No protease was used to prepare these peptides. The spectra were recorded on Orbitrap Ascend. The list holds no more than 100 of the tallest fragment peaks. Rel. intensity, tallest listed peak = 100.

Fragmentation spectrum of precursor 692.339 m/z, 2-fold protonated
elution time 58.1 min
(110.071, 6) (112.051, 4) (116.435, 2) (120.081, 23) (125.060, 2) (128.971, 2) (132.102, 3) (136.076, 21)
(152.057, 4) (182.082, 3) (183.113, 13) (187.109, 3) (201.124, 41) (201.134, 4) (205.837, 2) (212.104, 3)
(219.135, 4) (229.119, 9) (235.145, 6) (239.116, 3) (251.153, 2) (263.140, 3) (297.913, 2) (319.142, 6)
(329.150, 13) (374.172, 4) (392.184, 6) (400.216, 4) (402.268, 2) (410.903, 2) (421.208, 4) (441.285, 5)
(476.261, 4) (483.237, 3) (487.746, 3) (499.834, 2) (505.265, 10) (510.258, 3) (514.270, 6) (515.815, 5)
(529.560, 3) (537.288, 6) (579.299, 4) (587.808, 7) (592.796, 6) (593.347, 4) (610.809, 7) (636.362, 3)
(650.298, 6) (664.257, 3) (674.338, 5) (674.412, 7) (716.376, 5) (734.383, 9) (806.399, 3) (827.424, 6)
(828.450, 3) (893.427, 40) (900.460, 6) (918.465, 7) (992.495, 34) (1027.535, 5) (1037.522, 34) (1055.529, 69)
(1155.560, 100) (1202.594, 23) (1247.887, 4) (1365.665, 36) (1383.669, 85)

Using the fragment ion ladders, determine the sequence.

The neutral mass is 1382.663 Da for the 2+ precursor at m/z 692.339.

y series from the C-terminal end, starting value H2O + H+ (19.018):
y1 182.082: +163.064 = Y
y2 329.150: +147.068 = F
y ion 650.298: +321.148 = residues left unassigned
y ion 806.399: +156.101 = R
y ion 893.427: +87.028 = S
y ion 992.495: +99.068 = V
y ion 1155.560: +163.065 = Y
From the last y ion to the whole peptide (MH+): 228.11 = a gap that fits D + L/I, or E + V, or M + P (order open)

We read the b series from the N-terminus, starting from a proton (1.007):
b2 229.119: +228.112 = a gap that fits D + L/I, or E + V, or M + P (order open)
b3 392.184: +163.065 = Y
b ion 734.383: +342.199 = a gap that fits R + W (order open)
b ion 918.465: +184.082 = a gap that fits P + S (order open)
b ion 1055.529: +137.064 = H
b ion 1202.594: +147.065 = F
Delta mass, final b ion to full peptide (MH+ minus water): 163.07 = Y

These singly charged ions give only part of the sequence: [228.112]YVSR[184.082]HFY.

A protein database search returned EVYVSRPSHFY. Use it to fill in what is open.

Gap 228.112 -> EV (228.111)
Gap 184.082 -> PS (184.085)
Peptide mass: 1382.662 Da (calculated).

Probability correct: 0.99
Annotation:
110.071	imm. H
120.081	imm. F
136.076	imm. Y
182.082	y1
187.109	internal VS
201.124	a2
229.119	b2
235.145	internal VY-CO
263.140	internal VY
329.150	y2
374.172	b3-H2O
392.184	b3
487.746	y8-H2O++
592.796	b10-H2O++
650.298	y5
716.376	b6-H2O
734.383	b6
806.399	y6
893.427	y7
900.460	b8-H2O
918.465	b8
992.495	y8
1027.535	a9
1037.522	b9-H2O
1055.529	b9
1155.560	y9
1202.594	b10
1383.669	precursor